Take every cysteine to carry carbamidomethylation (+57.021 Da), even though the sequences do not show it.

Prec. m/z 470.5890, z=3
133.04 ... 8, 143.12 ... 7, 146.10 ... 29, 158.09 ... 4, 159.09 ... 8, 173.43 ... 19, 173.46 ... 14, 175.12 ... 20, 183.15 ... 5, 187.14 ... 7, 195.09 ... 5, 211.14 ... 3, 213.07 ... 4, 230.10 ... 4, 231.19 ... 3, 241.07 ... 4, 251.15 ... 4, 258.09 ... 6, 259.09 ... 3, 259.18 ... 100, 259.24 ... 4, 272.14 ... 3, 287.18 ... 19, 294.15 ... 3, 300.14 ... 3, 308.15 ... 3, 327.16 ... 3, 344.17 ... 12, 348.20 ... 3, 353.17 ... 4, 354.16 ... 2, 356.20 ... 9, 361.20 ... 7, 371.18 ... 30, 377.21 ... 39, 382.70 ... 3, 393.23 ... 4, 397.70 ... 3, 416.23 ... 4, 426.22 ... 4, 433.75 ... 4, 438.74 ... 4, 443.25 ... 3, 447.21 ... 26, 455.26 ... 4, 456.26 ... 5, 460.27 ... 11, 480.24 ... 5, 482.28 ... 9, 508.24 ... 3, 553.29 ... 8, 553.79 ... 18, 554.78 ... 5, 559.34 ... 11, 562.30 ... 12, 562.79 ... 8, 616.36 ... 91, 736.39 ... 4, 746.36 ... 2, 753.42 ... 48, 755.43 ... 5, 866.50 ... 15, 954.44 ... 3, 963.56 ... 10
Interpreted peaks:
y1 +R 175.12
y2 +W 361.20
y3 +V 460.27
y4 +V 559.34
y5 +G 616.36
y6 +H 753.42
y6(2+) 377.21
y7 +L 866.50
y7(2+) 433.75
y8 +P 963.56
y8(2+) 482.28
y9(2+) +C 562.30
b2 +[+26.0157]-FI 287.18
b3 +C 447.21
b7(2+) 426.22
y1-NH3 158.09
y2-NH3 344.17
y3-NH3 443.25
y6-NH3 736.39
y9-NH3(2+) 553.79
a1 146.10
a2 259.18
PL-CO internal 183.15
HG internal 195.09
PL internal 211.14
CP-CO internal 230.10
LH internal 251.15
CP internal 258.09
PLH internal 348.20
ICP internal 371.18
CPLH internal 508.24
C(cam) immonium 133.04
W immonium 159.09
Possible peptides:
1. [+26.0157]-FICPLHGVVWR (confidence 85%)
Mods: an acetaldehyde adduct on the N-terminus
Mass error: +1.0 ppm
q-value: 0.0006

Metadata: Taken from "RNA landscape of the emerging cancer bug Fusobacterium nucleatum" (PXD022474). Sample organism: Fusobacterium nucleatum subsp. nucleatum ATCC 23726. Sample details: strain: ATCC 23726. The peptides result from digestion with trypsin. Spectra were acquired by HCD fragmentation; the instrument was Orbitrap Fusion.